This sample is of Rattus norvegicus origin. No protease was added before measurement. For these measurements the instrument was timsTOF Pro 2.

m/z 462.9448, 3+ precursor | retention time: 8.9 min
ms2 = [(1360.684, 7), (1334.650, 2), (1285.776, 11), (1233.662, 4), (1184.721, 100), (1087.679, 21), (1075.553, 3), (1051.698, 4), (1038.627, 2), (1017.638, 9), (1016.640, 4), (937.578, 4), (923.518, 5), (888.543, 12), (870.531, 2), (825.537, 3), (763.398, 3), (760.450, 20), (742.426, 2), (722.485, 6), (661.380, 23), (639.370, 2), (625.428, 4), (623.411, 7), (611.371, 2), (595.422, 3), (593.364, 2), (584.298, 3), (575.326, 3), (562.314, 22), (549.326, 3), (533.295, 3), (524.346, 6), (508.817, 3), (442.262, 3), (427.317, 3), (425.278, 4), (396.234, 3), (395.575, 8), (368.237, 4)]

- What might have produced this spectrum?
  TTPAKKVVVSQTK
Assignment confidence: 0.99

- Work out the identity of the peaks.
  395.575: y11(3+); 425.278: int PAKK; 508.817: y9(2+); 524.346: int PAKKV; 562.314: y5; 623.411: int PAKKVV; 661.380: y6; 742.426: y7-H2O; 760.450: y7; 870.531: y8-H2O; 888.543: y8; 1016.640: y9; 1087.679: y10; 1184.721: y11; 1285.776: y12